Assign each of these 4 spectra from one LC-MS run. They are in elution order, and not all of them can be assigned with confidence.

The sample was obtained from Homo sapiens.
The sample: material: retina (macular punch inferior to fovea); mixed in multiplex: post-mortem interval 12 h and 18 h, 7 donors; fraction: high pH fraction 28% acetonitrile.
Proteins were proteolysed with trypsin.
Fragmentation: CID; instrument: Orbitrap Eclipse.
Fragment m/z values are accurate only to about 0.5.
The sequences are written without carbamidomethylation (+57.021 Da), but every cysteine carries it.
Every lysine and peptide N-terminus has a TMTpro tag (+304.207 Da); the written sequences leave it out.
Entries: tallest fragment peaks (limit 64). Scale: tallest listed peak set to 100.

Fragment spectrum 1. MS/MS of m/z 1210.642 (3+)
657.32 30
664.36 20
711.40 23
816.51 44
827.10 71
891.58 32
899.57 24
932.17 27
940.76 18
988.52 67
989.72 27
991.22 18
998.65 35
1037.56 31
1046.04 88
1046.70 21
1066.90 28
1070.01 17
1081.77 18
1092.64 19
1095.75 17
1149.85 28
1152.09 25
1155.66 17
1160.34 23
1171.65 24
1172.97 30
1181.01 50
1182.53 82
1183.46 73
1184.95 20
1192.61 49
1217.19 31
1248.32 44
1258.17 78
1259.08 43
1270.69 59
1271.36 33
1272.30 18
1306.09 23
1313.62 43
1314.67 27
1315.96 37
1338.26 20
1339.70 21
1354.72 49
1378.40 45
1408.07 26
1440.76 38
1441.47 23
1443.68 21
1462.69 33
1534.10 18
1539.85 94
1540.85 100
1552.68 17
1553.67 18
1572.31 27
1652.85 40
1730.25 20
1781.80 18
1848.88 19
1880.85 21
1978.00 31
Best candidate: YASICQQN(deam)GIVPIVEPEILPDGDHDLK (prob. 95%)
Backbone bonds with an ion: 13 of 26
Assignments: 816.51 [y4+], 988.52 [y6+], 1313.62 [y9+], 657.32 [y9++], 1652.85 [y12+], 827.10 [y12++], 1781.80 [y13+], 891.58 [y13++], 1880.85 [y14+], 1046.04 [y16++], 1095.75 [y17++], 1152.09 [y18++], 1181.01 [y19++], 899.57 [b5+], 1155.66 [b7+], 1270.69 [b8+], 664.36 [b9++], 1440.76 [b10+], 1539.85 [b11+], 1848.88 [b14+], 1978.00 [b15+], 1408.07 [b23++], 1534.10 [b25++], 932.17 [y14-H2O++], 1171.65 [y19-H2O++], 711.40 [a4+], 1314.67 [y9+ isotope], 1540.85 [b11+ isotope]

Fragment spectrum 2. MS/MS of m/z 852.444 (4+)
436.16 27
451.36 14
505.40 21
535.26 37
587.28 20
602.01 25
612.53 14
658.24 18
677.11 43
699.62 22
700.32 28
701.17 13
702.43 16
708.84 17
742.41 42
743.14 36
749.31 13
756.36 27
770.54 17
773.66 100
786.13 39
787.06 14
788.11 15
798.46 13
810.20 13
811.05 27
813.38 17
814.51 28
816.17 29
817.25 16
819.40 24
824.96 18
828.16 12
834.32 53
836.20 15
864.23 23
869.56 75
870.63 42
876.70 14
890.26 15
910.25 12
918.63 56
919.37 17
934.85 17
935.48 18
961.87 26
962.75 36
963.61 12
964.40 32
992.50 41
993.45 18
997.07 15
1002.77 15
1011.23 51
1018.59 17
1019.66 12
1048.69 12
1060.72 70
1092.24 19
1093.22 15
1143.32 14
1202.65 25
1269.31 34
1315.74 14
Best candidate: TVPPAVPGVTFLSGGQSEEEASFN(deam)LNAINR (prob. 35%) or TVPPAVPGVTFLSGGQ(deam)SEEEASFNLNAINR (prob. 20%) or TVPPAVPGVTFLSGGQSEEEASFNLNAINR isolated at M+1 (prob. 10%) or another sequence or form (prob. 35%)
Assignments for the first candidate: 587.28 [y5+], 700.32 [y6+], 890.26 [y16++], 918.63 [y17++], 1143.32 [y21++], 1269.31 [y24++], 505.40 [b2+], 770.54 [b5+], 869.56 [b6+], 962.75 [y18++ or y8+], 701.17 [y6+ isotope], 870.63 [b6+ isotope]

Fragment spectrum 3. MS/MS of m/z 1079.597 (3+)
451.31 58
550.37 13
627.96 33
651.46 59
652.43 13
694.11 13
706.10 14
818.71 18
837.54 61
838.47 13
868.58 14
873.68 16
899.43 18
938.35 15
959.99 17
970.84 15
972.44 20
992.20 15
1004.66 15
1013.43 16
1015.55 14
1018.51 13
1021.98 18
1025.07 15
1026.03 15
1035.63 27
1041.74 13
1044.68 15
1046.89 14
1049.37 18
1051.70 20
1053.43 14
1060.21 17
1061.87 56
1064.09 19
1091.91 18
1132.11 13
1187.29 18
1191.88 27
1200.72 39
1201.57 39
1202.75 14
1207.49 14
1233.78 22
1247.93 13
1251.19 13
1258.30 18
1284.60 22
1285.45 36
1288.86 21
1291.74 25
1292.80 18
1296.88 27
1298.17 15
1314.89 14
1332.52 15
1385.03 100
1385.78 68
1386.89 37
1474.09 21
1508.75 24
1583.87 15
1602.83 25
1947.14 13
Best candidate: LIDQVVQTALSETQDPEEVSVTVK (prob. 90%)
Backbone bonds with an ion: 10 of 23 | Cleavage: one end was not made by the enzyme
Assignments: 451.31 [y1+], 550.37 [y2+], 651.46 [y3+], 837.54 [y5+], 1291.74 [y9+], 818.71 [y12++], 1018.51 [y16++], 873.68 [b5+], 1201.57 [b8+], 1385.78 [b10+], 1021.98 [b16++], 1200.72 [b19++], 1060.21 [y17-H2O++], 1583.87 [b12-H2O+], 1385.03 [b23-H2O++], 652.43 [y3+ isotope], 838.47 [y5+ isotope], 1202.75 [b8+ isotope], 1292.80 [y9+ isotope], 1386.89 [b10+ isotope]

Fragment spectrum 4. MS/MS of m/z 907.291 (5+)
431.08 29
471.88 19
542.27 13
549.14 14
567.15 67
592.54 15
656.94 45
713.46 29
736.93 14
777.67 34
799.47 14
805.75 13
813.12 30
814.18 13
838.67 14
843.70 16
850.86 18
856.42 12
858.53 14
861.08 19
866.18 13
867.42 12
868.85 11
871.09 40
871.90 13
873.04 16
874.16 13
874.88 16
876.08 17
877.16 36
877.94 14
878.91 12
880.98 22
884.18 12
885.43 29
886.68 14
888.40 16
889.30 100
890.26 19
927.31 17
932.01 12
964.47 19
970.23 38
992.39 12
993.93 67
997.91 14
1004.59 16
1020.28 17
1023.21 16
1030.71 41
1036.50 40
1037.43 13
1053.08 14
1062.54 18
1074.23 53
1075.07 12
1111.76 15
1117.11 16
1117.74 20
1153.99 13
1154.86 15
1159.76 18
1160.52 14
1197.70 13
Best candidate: LHEEEIQELQAQIQEQHVQIDVDVSKPDLTAALR isolated at M+1 (prob. 60%) or LHEEEIQELQAQIQ(deam)EQHVQIDVDVSKPDLTAALR (prob. 10%) or LHEEEIQELQAQ(deam)IQEQHVQIDVDVSKPDLTAALR (prob. 10%) or LHEEEIQELQ(deam)AQIQEQHVQIDVDVSKPDLTAALR (prob. 5%) or another sequence or form (prob. 15%)
Assignments for the first candidate: 856.42 [y8+], 1023.21 [y16++], 970.23 [y23+++], 993.93 [y24+++], 1036.50 [y25+++], 1074.23 [y26+++], 471.88 [b5++], 592.54 [b7++], 656.94 [b8++], 713.46 [b9++], 777.67 [b10++], 813.12 [b11++], 877.16 [b12++]